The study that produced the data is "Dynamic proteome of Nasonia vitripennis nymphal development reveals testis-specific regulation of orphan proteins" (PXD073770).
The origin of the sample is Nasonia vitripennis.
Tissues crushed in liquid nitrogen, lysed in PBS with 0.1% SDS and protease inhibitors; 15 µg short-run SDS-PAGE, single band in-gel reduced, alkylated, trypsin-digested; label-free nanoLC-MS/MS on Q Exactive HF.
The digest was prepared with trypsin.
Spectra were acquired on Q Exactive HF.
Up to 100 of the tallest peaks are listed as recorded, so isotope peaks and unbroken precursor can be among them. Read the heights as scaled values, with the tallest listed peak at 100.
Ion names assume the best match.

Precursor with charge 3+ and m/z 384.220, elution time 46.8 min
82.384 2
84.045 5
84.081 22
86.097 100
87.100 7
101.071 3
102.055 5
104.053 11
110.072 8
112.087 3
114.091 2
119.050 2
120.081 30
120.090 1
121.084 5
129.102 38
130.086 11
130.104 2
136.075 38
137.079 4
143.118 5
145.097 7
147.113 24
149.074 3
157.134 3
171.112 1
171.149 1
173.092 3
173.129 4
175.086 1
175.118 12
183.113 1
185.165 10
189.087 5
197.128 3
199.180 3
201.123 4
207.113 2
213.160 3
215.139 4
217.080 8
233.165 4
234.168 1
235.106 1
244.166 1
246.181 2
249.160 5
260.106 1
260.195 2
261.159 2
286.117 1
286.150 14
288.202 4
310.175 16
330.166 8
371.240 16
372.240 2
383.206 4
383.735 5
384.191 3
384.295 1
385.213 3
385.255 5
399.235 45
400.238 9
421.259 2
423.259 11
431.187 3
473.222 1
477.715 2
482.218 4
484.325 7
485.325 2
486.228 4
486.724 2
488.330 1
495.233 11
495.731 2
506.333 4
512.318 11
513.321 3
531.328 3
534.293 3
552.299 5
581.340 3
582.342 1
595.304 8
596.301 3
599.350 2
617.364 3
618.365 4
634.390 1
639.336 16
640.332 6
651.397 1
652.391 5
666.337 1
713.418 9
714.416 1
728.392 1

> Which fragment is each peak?
y1 +K at 147.113; y2 +Y at 310.175; y3 +L at 423.259; y4 +E at 552.299; y5 +S at 639.336; b2 +RE at 286.150; b3 +L at 399.235; b4 +L at 512.318; b5 +S at 599.350; b6 +E at 728.392; y1-18 at 129.102; y1-17 at 130.086; y4-18 at 534.293; b5-18 at 581.340; a3 at 371.240; a4 at 484.325; int(LS-28) at 173.129; int(LS-18) at 183.113; int(SE-28) at 189.087; int(LS) at 201.123; int(SE) at 217.080; int(LSE) at 330.166; imm(E-18) at 84.045; imm(K-17) at 84.081; imm(L/I) at 86.097; imm(E) at 102.055; imm(R-17) at 112.087; imm(Y) at 136.075; imm(L/I) isotope at 87.100; y1-18 isotope at 130.104; imm(Y) isotope at 137.079; a3 isotope at 372.240; b3 isotope at 400.238; a4 isotope at 485.325; b4 isotope at 513.321; b5-18 isotope at 582.342

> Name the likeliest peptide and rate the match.
RELLSELYK
Estimated probability: 99%

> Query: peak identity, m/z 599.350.
The peak at m/z 599.350 comes from b5, that is, the first 5 residues (RELLS), charge 1+.

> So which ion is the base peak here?
The identity of the m/z 86.097 peak is imm(L/I): the immonium ion of leucine or isoleucine.

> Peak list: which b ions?
b2, b3, b4, b5 and b6.